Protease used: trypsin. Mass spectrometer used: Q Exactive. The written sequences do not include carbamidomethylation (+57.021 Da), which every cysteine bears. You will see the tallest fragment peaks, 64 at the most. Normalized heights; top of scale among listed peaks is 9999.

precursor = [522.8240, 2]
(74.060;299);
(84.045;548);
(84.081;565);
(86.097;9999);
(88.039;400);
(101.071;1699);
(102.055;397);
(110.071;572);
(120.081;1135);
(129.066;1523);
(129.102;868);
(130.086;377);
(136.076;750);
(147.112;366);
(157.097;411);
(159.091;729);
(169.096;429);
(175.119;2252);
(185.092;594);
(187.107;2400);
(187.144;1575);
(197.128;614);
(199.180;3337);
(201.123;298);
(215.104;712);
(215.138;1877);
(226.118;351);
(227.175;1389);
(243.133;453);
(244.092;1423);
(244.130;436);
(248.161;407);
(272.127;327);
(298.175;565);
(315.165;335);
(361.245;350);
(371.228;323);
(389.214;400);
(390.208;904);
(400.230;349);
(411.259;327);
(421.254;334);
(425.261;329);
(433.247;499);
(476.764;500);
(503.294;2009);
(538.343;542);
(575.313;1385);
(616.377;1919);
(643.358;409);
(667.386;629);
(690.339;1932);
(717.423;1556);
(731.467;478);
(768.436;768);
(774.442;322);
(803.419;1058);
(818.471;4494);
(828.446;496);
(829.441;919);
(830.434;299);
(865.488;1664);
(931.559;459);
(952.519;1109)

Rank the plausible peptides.
LLTTLLTNR
Confidence: near certain, 99%

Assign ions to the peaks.
ion	m/z
y1 +R	175.119
y3 +TN	390.208
y4 +L	503.294
y5 +L	616.377
y6 +T	717.423
y7 +T	818.471
y8 +L	931.559
b2 +LL	227.175
b4-H2O	411.259
a2	199.180
int(LT-CO)	187.144
int(LT-H2O)	197.128
int(LT)	215.138
imm. T	74.060
imm. L/I	86.097
Apparently also in the isolation window: ELIDSVVDR/2 at m/z 523.28, with b2 243.133, y3 389.214, y5 575.313, y6 690.339, y7 803.419